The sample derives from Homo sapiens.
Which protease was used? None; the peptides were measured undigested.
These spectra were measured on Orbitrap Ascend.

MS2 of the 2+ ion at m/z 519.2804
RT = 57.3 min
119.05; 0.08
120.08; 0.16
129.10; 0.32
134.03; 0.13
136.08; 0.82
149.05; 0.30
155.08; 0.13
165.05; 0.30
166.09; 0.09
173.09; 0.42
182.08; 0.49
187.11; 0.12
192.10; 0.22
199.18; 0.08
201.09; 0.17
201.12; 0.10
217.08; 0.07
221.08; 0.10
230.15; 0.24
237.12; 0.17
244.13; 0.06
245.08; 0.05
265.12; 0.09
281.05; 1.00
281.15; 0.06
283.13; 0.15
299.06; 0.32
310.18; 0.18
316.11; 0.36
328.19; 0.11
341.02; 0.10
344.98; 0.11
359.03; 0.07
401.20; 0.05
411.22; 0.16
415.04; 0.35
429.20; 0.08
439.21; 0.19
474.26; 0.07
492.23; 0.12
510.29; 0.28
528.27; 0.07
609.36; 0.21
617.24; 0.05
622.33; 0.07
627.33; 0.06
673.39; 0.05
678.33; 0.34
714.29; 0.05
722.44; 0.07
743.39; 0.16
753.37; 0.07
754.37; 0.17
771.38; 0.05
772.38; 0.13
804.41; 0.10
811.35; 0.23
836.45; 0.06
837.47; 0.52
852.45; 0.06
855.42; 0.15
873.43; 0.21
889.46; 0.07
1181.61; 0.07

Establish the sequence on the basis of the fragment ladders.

Taking the precursor at m/z 519.2804 with its charge of 2+, we get a neutral mass of 1036.546 Da.

The y series is read from the C-terminus and starts from water plus a proton (19.018):
y1 182.08: +163.06 = Y
y2 310.18: +128.10 = K
y3 411.22: +101.04 = T
y4 510.29: +99.07 = V
y5 609.36: +99.07 = V
y6 722.44: +113.08 = L/I
y7 837.47: +115.03 = D
Whole peptide (MH+) minus the last y ion: 200.08 = a gap that could be A + E

b ladder, read from the N-terminal end, beginning with a proton (1.007):
b2 201.09: +200.08 = a gap that could be A + E
b3 316.11: +115.02 = D
b4 429.20: +113.09 = L/I
b5 528.27: +99.07 = V

That gives [gap 200.08]DLVVTKY; these steps do not settle the rest. Each L may be isoleucine.

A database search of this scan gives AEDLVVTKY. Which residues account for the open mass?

The gap of 200.08 is AE, calculated 200.080.
Whole peptide: calculated 1036.544 Da, measured 1036.546.

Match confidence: very strong
Fragment matches:
* 136.08 = imm Y
* 173.09 = a(2)
* 182.08 = y(1)
* 201.09 = b(2)
* 310.18 = y(2)
* 316.11 = b(3)
* 328.19 = int. DLV
* 401.20 = a(4)
* 411.22 = y(3)
* 429.20 = b(4)
* 510.29 = y(4)
* 528.27 = b(5)
* 609.36 = y(5)
* 722.44 = y(6)
* 837.47 = y(7)